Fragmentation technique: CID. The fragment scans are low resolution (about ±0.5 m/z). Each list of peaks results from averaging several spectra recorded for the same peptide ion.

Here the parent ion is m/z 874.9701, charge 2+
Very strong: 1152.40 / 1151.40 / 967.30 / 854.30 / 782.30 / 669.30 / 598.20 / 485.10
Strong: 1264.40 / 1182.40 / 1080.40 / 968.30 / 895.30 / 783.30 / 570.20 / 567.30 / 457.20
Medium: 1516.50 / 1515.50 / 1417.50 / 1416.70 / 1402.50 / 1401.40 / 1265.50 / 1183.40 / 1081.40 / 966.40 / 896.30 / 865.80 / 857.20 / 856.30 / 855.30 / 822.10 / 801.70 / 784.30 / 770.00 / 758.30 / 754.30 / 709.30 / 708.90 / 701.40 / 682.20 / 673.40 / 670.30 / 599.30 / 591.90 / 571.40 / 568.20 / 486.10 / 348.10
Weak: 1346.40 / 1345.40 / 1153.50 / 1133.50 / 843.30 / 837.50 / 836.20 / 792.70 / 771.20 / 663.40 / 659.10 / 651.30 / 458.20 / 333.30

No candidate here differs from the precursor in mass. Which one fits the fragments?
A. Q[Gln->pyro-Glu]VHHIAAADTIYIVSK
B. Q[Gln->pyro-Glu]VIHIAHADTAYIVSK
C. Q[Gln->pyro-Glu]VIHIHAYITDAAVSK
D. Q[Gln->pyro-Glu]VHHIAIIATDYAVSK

Candidate D: Q[Gln->pyro-Glu]VHHIAIIATDYAVSK. Matched b and y ions by option: 16 for A, 12 for B, 11 for C and 28 for D.

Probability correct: 99%
Matched peaks: 333.30 is y3 | 348.10 is b3 | 457.20 is a4 | 485.10 is b4 | 486.10 is b4 iso1 | 567.30 is y5 | 568.20 is y5 iso1 | 570.20 is a5 | 591.90 is b11(2+) | 598.20 is b5 | 599.30 is b5 iso1 | 651.30 is b6-H2O | 669.30 is b6 | 670.30 is b6 iso1 | 673.40 is b12(2+) | 682.20 is y6 | 701.40 is y13(2+) | 708.90 is b13(2+) | 754.30 is a7 | 758.30 is b14(2+) | 770.00 is y14(2+) | 782.30 is b7 | 836.20 is y8-H2O | 854.30 is y8 | 855.30 is y8 iso1 | 865.80 is parent-H2O(2+) | 895.30 is b8 | 896.30 is b8 iso1 | 966.40 is b9 | 967.30 is y9 | 968.30 is y9 iso1 | 1080.40 is y10 | 1081.40 is y10 iso1 | 1133.50 is y11-H2O | 1151.40 is y11 | 1152.40 is y11 iso1 | 1182.40 is b11 | 1183.40 is b11 iso1 | 1264.40 is y12 | 1265.50 is y12 iso1 | 1345.40 is b12 | 1346.40 is b12 iso1 | 1416.70 is b13 | 1417.50 is b13 iso1 | 1515.50 is b14 | 1516.50 is b14 iso1